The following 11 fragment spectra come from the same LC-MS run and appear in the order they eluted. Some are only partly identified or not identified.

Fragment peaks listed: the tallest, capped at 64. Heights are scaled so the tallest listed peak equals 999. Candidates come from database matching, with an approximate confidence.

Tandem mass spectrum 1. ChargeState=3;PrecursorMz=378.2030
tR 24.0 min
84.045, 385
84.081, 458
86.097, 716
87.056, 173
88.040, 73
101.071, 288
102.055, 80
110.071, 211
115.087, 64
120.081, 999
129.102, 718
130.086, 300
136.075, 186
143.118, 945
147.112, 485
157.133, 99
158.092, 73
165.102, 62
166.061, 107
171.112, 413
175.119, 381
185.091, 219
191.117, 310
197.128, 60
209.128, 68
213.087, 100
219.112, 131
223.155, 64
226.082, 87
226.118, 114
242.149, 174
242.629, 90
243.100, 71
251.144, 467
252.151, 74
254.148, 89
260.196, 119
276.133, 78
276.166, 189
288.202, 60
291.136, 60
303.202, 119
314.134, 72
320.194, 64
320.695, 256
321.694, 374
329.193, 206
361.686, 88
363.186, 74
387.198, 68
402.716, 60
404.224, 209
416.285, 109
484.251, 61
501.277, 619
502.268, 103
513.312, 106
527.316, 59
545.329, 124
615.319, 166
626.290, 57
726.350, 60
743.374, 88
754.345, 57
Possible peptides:
#1 AVAFQNPQTR as its M+1 isotope	99%
Formula: C49H78N16O15
Theoretical neutral mass: 1130.5833 Da
Share of listed intensity explained: 45%
Bonds covered: 8 of 9
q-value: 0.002
Peak assignments: 175.119 is y1 | 276.166 is y2 | 404.224 is y3 | 501.277 is y4 | 251.144 is y4++ | 615.319 is y5 | 743.374 is y6 | 171.112 is b2 | 242.149 is b3 | 158.092 is y1-NH3 | 387.198 is y3-NH3 | 484.251 is y4-NH3 | 242.629 is y4-NH3++ | 726.350 is y6-NH3 | 363.186 is y6-H2O++ | 143.118 is a2 | 84.045 is imm Q-NH3 | 87.056 is imm N | 101.071 is imm Q | 120.081 is imm F

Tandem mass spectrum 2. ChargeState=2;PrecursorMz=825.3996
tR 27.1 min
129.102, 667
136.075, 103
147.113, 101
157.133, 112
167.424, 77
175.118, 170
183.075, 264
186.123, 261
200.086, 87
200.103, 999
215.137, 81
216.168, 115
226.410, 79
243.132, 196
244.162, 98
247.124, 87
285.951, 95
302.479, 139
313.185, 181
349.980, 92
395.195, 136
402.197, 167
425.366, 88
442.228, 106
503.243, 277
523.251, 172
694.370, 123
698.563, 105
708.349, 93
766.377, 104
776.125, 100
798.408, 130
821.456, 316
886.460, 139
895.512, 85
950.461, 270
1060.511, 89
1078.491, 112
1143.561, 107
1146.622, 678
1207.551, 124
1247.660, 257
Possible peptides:
#1 AQLEEQGQELQM[Oxidation]TK as its M+1 isotope	99%
Formula: C67H113N19O27S
Theoretical neutral mass: 1647.7774 Da
Share of listed intensity explained: 43%
Bonds covered: 7 of 13
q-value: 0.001
Peak assignments: 147.113 is y1 | 395.195 is y3 | 523.251 is y4 | 950.461 is y8 | 1207.551 is y10 | 200.103 is b2 | 313.185 is b3 | 442.228 is b4 | 129.102 is y1-H2O | 886.460 is y8-CH4SO | 1060.511 is y9-H2O | 1143.561 is y10-CH4SO | 183.075 is b2-NH3

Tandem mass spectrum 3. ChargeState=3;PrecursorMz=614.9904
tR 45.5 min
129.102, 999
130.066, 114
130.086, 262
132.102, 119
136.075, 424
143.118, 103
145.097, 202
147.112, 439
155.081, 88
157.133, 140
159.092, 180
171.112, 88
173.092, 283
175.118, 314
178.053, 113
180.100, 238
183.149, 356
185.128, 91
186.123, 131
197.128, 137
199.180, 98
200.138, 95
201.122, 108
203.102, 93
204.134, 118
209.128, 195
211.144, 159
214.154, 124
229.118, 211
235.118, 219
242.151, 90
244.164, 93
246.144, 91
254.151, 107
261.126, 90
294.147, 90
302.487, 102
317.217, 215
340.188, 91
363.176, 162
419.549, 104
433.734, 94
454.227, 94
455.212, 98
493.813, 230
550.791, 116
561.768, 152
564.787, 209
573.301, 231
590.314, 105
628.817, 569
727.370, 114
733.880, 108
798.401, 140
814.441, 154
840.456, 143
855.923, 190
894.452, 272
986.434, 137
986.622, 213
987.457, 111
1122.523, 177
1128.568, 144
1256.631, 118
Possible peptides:
#1 RKYPYWPHQPIENL as its M+2 isotope	85%
#2 none of these	15%
Formula: C88H125N23O21
Theoretical neutral mass: 1839.9420 Da
Share of listed intensity explained: 26%
Bonds covered: 6 of 13
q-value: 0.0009
Peak assignments: 132.102 is y1 | 246.144 is y2 | 894.452 is b6 | 1128.568 is b8 | 564.787 is b8++ | 1256.631 is b9 | 628.817 is b9++ | 733.880 is b11++ | 798.401 is b12++ | 229.118 is y2-NH3 | 340.188 is int PIE | 363.176 is int PHQ | 454.227 is int PIEN | 136.075 is imm Y | 159.092 is imm W

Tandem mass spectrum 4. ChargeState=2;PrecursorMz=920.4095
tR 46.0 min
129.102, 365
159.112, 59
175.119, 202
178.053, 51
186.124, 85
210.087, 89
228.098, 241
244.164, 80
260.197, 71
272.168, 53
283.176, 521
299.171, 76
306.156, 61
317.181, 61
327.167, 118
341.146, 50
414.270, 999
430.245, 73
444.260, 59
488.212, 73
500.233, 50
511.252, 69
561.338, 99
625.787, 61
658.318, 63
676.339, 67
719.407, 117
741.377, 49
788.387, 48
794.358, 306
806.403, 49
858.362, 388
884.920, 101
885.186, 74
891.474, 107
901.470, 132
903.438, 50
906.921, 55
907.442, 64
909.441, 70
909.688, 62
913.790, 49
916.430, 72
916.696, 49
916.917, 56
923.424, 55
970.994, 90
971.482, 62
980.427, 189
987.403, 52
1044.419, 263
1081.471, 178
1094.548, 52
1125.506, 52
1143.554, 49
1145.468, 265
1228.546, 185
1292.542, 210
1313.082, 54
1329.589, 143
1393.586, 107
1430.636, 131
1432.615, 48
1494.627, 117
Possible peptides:
#1 ASSVTTFTGEPNM[Oxidation]C[Nethylmaleimide]PR as its M+1 isotope	98%
Formula: C76H119N21O28S2
Theoretical neutral mass: 1837.7975 Da
Share of listed intensity explained: 41%
Bonds covered: 10 of 15
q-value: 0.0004
Peak assignments: 175.119 is y1 | 272.168 is y2 | 500.233 is y3 | 858.362 is y6 | 987.403 is y7 | 1044.419 is y8 | 1145.468 is y9 | 1292.542 is y10 | 1393.586 is y11 | 1494.627 is y12 | 794.358 is y6-CH4SO | 980.427 is y8-CH4SO | 1081.471 is y9-CH4SO | 1228.546 is y10-CH4SO | 1329.589 is y11-CH4SO | 1430.636 is y12-CH4SO | 228.098 is b3-H2O | 327.167 is b4-H2O | 676.339 is b7-H2O | 341.146 is int EPN

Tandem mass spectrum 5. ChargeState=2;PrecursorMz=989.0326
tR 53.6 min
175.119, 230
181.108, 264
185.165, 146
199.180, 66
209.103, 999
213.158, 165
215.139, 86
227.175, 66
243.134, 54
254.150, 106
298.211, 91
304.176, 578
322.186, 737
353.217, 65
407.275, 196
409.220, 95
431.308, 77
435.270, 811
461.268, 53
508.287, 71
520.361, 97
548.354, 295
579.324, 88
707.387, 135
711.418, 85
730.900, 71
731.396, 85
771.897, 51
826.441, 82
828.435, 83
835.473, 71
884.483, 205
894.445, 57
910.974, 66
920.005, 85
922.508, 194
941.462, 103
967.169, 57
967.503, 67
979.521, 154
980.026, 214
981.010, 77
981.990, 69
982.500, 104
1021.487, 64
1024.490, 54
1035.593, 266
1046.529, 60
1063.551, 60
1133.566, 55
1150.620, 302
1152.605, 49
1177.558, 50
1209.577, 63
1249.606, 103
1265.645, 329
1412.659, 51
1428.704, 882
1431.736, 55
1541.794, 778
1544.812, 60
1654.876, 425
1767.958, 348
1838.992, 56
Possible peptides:
#1 HALIIYDDLSKQAVAYR as its M+1 isotope	99%
Formula: C90H142N24O26
Theoretical neutral mass: 1975.0527 Da
Share of listed intensity explained: 81%
Bonds covered: 15 of 16
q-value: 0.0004
Peak assignments: 175.119 is y1 | 409.220 is y3 | 508.287 is y4 | 579.324 is y5 | 707.387 is y6 | 835.473 is y7 | 922.508 is y8 | 1035.593 is y9 | 1150.620 is y10 | 1265.645 is y11 | 1428.704 is y12 | 1541.794 is y13 | 1654.876 is y14 | 1767.958 is y15 | 884.483 is y15++ | 1838.992 is y16 | 920.005 is y16++ | 209.103 is b2 | 322.186 is b3 | 435.270 is b4 | 548.354 is b5 | 711.418 is b6 | 826.441 is b7 | 941.462 is b8 | 304.176 is b3-H2O | 181.108 is a2 | 407.275 is a4 | 520.361 is a5 | 979.521 is precursor-H2O++ | 980.026 is precursor-NH3++ | 199.180 is int LI-CO | 227.175 is int LI | 298.211 is int ALI

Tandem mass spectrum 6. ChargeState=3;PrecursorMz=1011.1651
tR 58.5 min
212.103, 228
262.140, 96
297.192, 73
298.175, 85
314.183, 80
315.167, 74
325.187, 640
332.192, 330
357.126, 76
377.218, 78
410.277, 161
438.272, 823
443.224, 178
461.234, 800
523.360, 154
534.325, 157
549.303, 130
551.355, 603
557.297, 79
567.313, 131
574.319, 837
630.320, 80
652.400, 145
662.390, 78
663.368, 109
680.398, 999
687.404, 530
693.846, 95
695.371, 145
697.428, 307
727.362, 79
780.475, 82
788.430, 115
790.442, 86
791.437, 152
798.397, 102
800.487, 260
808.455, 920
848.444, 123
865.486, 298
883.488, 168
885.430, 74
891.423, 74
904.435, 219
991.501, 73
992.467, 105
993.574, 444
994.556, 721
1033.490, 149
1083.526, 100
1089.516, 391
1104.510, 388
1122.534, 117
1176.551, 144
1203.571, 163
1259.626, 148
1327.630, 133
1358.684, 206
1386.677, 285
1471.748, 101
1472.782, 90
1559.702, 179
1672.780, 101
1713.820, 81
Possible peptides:
#1 KTFPTVNPSTGEVIC[Nethylmaleimide]QVAEGNKEDVDK as its M+1 isotope	90%
Formula: C130H208N34O47S
Theoretical neutral mass: 3029.4652 Da
Share of listed intensity explained: 15%
Bonds covered: 10 of 26
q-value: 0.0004
Peak assignments: 262.140 is y2 | 904.435 is y8 | 1033.490 is y9 | 1104.510 is y10 | 1203.571 is y11 | 1559.702 is y13 | 1672.780 is y14 | 1327.630 is y24++ | 885.430 is y24+++ | 377.218 is b3 | 788.430 is b7 | 1259.626 is b12 | 630.320 is b12++ | 1358.684 is b13 | 1083.526 is b20-H2O++

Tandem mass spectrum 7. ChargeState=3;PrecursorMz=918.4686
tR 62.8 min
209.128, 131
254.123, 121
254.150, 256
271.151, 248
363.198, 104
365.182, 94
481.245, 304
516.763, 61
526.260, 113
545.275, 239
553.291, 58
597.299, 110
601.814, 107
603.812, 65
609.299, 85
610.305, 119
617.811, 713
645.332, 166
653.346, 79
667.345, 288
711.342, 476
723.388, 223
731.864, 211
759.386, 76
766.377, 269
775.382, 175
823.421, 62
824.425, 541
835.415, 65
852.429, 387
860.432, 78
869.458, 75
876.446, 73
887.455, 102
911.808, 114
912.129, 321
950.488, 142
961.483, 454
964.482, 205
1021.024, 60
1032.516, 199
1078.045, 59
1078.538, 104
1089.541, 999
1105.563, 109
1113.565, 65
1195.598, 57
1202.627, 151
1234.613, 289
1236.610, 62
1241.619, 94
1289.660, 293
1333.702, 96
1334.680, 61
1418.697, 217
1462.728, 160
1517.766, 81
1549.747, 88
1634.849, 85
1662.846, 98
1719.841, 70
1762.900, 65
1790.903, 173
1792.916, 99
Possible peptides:
#1 NKNNNNKHSKPWSQLC[Nethylmaleimide]ILQGFR as its M+2 isotope	40%
#2 none of these	60%
Peak assignments: 961.483 is y7 | 481.245 is y7++ | 1202.627 is y9 | 601.814 is y9++ | 1289.660 is y10 | 645.332 is y10++ | 964.482 is b8 | 526.260 is b9++ | 1462.728 is b12 | 731.864 is b12++ | 1549.747 is b13 | 775.382 is b13++ | 1790.903 is b15 | 766.377 is b13-H2O++ | 887.455 is b15-NH3++ | 1762.900 is a15 | 911.808 is precursor-H2O+++ | 912.129 is precursor-NH3+++

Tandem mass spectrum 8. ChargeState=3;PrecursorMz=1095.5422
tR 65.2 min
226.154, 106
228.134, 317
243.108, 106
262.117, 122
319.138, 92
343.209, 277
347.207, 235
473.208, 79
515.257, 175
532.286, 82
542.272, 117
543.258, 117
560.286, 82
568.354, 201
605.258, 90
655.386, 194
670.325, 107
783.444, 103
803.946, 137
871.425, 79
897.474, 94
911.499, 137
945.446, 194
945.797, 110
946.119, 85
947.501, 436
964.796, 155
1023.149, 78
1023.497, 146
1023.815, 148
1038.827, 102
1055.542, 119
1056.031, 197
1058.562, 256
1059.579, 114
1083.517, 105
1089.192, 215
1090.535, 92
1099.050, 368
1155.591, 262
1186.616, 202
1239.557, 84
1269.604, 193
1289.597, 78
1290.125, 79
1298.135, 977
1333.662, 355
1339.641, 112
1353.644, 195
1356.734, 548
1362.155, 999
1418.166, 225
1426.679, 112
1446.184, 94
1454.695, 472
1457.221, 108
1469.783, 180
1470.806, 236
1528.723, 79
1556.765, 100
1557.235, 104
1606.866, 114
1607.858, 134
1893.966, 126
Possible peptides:
#1 GIGFGQGAGC[Nethylmaleimide]LSTDTGEHLGLQFQQSPKPAR as its M+2 isotope	99%
Formula: C142H220N42O46S
Theoretical neutral mass: 3281.5888 Da
Share of listed intensity explained: 70%
Bonds covered: 20 of 30
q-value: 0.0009
Peak assignments: 343.209 is y3 | 568.354 is y5 | 655.386 is y6 | 783.444 is y7 | 911.499 is y8 | 1058.562 is y9 | 1186.616 is y10 | 1356.734 is y12 | 1606.866 is y14 | 803.946 is y14++ | 1893.966 is y17 | 947.501 is y17++ | 1055.542 is y19++ | 1099.050 is y20++ | 1155.591 is y21++ | 1269.604 is y22++ | 1298.135 is y23++ | 1333.662 is y24++ | 1362.155 is y25++ | 1454.695 is y27++ | 1556.765 is y29++ | 228.134 is b3 | 560.286 is b6 | 1090.535 is y20-NH3++ | 1289.597 is y23-NH3++ | 1353.644 is y25-NH3++ | 1446.184 is y27-NH3++ | 542.272 is b6-H2O | 543.258 is b6-NH3 | 670.325 is b8-H2O | 532.286 is a6 | 1089.192 is precursor-NH3+++ | 226.154 is int PK | 243.108 is int GQG | 262.117 is int GFG | 1607.858 is y14 M+1

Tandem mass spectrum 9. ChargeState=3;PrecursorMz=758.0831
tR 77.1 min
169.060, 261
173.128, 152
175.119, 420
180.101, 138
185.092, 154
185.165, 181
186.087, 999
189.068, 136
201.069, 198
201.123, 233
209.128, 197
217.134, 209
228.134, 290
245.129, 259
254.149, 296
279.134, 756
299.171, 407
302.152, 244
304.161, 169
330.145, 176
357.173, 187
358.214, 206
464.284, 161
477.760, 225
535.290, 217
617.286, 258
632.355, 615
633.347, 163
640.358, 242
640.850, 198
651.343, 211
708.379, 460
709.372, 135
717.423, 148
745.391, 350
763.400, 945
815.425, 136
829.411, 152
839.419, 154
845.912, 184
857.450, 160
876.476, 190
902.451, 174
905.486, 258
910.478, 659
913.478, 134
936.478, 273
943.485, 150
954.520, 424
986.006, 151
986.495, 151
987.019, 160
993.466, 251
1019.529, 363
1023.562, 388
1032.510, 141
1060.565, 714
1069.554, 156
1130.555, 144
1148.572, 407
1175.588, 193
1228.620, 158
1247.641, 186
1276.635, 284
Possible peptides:
#1 GQILNLEVKTDPSIMGGMIVR as its M+1 isotope	90%
Formula: C98H171N27O30S2
Theoretical neutral mass: 2270.2127 Da
Share of listed intensity explained: 31%
Bonds covered: 9 of 20
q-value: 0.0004
Peak assignments: 175.119 is y1 | 632.355 is y6 | 763.400 is y7 | 876.476 is y8 | 1060.565 is y10 | 1175.588 is y11 | 1276.635 is y12 | 987.019 is y18++ | 186.087 is b2 | 299.171 is b3 | 169.060 is b2-NH3 | 302.152 is int IMG

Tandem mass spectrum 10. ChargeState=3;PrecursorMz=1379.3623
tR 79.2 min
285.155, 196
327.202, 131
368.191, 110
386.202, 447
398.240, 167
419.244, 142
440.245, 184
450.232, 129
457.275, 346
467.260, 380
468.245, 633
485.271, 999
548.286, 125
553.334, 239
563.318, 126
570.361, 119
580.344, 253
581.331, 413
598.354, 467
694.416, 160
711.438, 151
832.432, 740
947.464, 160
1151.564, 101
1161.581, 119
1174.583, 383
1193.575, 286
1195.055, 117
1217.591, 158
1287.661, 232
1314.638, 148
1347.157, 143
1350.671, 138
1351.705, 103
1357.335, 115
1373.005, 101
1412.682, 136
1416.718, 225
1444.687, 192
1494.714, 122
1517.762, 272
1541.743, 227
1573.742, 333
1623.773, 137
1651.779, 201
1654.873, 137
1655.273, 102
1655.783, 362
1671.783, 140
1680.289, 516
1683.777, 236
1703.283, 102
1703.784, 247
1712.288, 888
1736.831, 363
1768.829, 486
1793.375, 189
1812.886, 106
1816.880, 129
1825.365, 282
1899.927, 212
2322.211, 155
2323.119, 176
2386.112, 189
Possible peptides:
#1 SLANVILGGYGTTSTAGGKPM[Oxidation]EISGTHTEINLDNAVEMIR as its M+2 isotope	98%
Formula: C175H289N49O62S2
Theoretical neutral mass: 4133.0409 Da
Share of listed intensity explained: 76%
Bonds covered: 20 of 39
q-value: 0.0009
Peak assignments: 419.244 is y3 | 548.286 is y4 | 832.432 is y7 | 947.464 is y8 | 1174.583 is y10 | 1287.661 is y11 | 1416.718 is y12 | 1517.762 is y13 | 1812.886 is y16 | 1899.927 is y17 | 2386.112 is y21 | 1193.575 is y21++ | 1314.638 is y24++ | 1494.714 is y28++ | 1573.742 is y30++ | 1655.273 is y31++ | 1683.777 is y32++ | 1712.288 is y33++ | 1768.829 is y34++ | 1825.365 is y35++ | 386.202 is b4 | 485.271 is b5 | 598.354 is b6 | 711.438 is b7 | 2322.211 is b24 | 1161.581 is b24++ | 1703.283 is y33-H2O++ | 1703.784 is y33-NH3++ | 1816.880 is y35-NH3++ | 368.191 is b4-H2O | 467.260 is b5-H2O | 468.245 is b5-NH3 | 580.344 is b6-H2O | 581.331 is b6-NH3 | 694.416 is b7-NH3 | 1350.671 is b28-H2O++ | 457.275 is a5 | 570.361 is a6 | 1373.005 is precursor-NH3+++ | 285.155 is int ANV | 327.202 is int NVI | 398.240 is int LANV | 1655.783 is y31++ M+1

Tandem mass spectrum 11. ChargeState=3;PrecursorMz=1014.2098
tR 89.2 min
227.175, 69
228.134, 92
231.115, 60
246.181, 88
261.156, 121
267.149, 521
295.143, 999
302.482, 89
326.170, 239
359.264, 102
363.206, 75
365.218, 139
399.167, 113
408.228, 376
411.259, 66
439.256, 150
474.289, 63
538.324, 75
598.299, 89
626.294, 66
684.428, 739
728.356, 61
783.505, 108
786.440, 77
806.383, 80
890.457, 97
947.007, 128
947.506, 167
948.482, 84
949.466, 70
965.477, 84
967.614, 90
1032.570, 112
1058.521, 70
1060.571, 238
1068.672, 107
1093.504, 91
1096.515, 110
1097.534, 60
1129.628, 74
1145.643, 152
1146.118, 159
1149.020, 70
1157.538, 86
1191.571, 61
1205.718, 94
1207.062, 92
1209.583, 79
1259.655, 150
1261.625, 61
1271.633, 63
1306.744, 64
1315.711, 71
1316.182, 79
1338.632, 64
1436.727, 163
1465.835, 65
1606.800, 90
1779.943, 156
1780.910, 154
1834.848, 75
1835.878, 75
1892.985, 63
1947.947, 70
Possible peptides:
#1 FFILC[Nethylmaleimide]GLGGIISC[Nethylmaleimide]GTTHTALVPLDLVK as its M+2 isotope	99%
Formula: C141H224N32O38S2
Theoretical neutral mass: 3037.6021 Da
Share of listed intensity explained: 63%
Bonds covered: 16 of 26
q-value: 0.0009
Peak assignments: 246.181 is y2 | 359.264 is y3 | 474.289 is y4 | 684.428 is y6 | 783.505 is y7 | 967.614 is y9 | 1068.672 is y10 | 1205.718 is y11 | 1779.943 is y16 | 890.457 is y16++ | 1892.985 is y17 | 947.007 is y17++ | 1060.571 is y20++ | 1145.643 is y22++ | 1259.655 is y23++ | 1316.182 is y24++ | 295.143 is b2 | 408.228 is b3 | 806.383 is b6 | 267.149 is a2 | 227.175 is int IL | 228.134 is int GLG | 326.170 is int PLD | 399.167 is int LC[Nethylmaleimide]G | 439.256 is int PLDL | 538.324 is int PLDLV | 947.506 is y17++ M+1

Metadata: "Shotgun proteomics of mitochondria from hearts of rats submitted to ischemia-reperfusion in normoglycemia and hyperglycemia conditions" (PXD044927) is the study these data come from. The analysed material came from Rattus norvegicus. Study of how hyperglycemia affects heart sensitivity to ischemia-reperfusion. Isolated rat hearts were perfused ex vivo with normoglycemic or hyperglycemic Krebs-Henseleit buffer and submitted to ischemia-reperfusion, and cardiac mitochondria were analysed by label-free shotgun proteomics. Experimental condition: material: cardiac mitochondria; treatment: ex vivo ischemia-reperfusion; medium: hyperglycemic Krebs-Henseleit buffer. Protease used: trypsin. The mass spectrometer was Q Exactive HF.